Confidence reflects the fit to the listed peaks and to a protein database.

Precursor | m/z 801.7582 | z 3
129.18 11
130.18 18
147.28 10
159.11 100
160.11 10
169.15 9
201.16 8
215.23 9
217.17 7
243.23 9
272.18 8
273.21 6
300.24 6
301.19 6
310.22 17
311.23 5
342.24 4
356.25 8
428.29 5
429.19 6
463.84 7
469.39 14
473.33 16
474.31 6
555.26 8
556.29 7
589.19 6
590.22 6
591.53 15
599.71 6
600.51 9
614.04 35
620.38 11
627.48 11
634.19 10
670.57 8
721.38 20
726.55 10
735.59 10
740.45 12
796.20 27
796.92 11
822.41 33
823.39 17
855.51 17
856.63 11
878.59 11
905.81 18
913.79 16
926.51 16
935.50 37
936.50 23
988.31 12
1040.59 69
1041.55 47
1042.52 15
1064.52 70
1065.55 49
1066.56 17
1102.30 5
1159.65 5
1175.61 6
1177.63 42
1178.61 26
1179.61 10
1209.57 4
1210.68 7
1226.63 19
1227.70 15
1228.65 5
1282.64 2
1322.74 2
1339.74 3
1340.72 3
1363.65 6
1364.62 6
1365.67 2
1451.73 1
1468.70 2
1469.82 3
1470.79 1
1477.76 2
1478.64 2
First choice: KGAVISALDANWLELTTFYYK
Reliability: firm
PTMs: none; Error: +0.2 ppm; Share of listed intensity explained: 70%; Bond coverage: 15 of 20; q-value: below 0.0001; Protein's organism: Mus musculus; Measured neutral mass: 2402.253 Da
Fragment ions:
b3^2 or y1-18 129.18
y1-17 130.18
imm W 159.11
b2-17 169.15
y2 310.22
b4 356.25
b9^2 428.29
b10^2 463.84
b5 469.39
y3 473.33
y3 iso1 474.31
b12^2 614.04
y4 620.38
b7 627.48
b13^2 670.57
y5 721.38
b8 740.45
y6 822.41
y6 iso1 823.39
b9 855.51
b9 iso1 856.63
b10 926.51
y7 935.50
y7 iso1 936.50
b11 1040.59
b11 iso1 1041.55
y8 1064.52
y8 iso1 1065.55
y9-18 1159.65
y9 1177.63
y9 iso1 1178.61
b12 1226.63
b12 iso1 1227.70
b13-17 1322.74
b13 1339.74
b13 iso1 1340.72
y10 1363.65
y10 iso1 1364.62
b14-17 1451.73
b14 1468.70
y11 1477.76
y11 iso1 1478.64

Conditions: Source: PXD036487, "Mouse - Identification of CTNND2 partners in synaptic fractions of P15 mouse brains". The sample was prepared from Mus musculus. Brain subcellular fractionation gave CHAPS-solubilised synaptic membranes; co-IP used anti-CTNND2 or IgG cross-linked to protein G magnetic beads; on-bead trypsin/LysC digestion; C18 StageTip desalting; LC-MS/MS on an Orbitrap Fusion. The digesting enzyme was trypsin. The mass spectrometer used was Orbitrap Fusion, with HCD as the fragmentation method. Fragments were measured at unit resolution, so match them within 0.5 m/z.